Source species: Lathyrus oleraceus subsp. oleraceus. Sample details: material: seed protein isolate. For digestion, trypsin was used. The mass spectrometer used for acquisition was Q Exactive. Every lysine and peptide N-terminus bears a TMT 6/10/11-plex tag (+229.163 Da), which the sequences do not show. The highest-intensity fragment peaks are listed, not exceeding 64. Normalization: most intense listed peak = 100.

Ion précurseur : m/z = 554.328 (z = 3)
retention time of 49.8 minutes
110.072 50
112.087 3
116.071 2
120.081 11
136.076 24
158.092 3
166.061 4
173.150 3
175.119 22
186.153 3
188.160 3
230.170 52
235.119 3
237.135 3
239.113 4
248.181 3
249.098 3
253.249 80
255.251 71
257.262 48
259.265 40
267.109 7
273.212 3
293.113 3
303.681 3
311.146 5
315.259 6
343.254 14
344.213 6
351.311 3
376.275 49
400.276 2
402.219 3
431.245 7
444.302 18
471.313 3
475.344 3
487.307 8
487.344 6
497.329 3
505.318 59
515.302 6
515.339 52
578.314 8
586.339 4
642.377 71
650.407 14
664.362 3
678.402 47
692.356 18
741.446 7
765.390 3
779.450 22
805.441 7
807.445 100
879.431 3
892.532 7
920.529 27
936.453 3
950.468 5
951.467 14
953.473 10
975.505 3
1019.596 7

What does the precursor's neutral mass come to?
It comes to 1659.962 Da, via (m/z − 1.00728) × 3.

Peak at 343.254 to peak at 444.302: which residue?
The gap equals 101.048 and corresponds to threonine (T), which has a residue mass of 101.048.

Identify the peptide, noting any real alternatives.
- LTAYELVHEK (almost certain, 99%)

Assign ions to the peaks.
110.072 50 immonium H
112.087 3 unknown
116.071 2 unknown
120.081 11 unknown
136.076 24 immonium Y
158.092 3 unknown
166.061 4 unknown
173.150 3 unknown
175.119 22 unknown
186.153 3 unknown
188.160 3 unknown
230.170 52 cleaved tag
235.119 3 unknown
237.135 3 internal-VH
239.113 4 internal-HE-CO
248.181 3 unknown
249.098 3 internal-HE-H2O
253.249 80 unknown
255.251 71 unknown
257.262 48 unknown
259.265 40 unknown
267.109 7 internal-HE
273.212 3 unknown
293.113 3 internal-YE
303.681 3 unknown
311.146 5 unknown
315.259 6 a1
343.254 14 b1
344.213 6 unknown
351.311 3 unknown
376.275 49 y1
400.276 2 unknown
402.219 3 unknown
431.245 7 unknown
444.302 18 b2
471.313 3 unknown
475.344 3 unknown
487.307 8 y2-H2O
487.344 6 a3
497.329 3 b3-H2O
505.318 59 y2
515.302 6 unknown
515.339 52 b3
578.314 8 unknown
586.339 4 unknown
642.377 71 y3
650.407 14 a4
664.362 3 unknown
678.402 47 b4
692.356 18 unknown
741.446 7 y4
765.390 3 unknown
779.450 22 a5
805.441 7 unknown
807.445 100 b5
879.431 3 unknown
892.532 7 a6
920.529 27 b6
936.453 3 unknown
950.468 5 unknown
951.467 14 unknown
953.473 10 unknown
975.505 3 unknown
1019.596 7 b7

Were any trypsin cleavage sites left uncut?
No site was missed.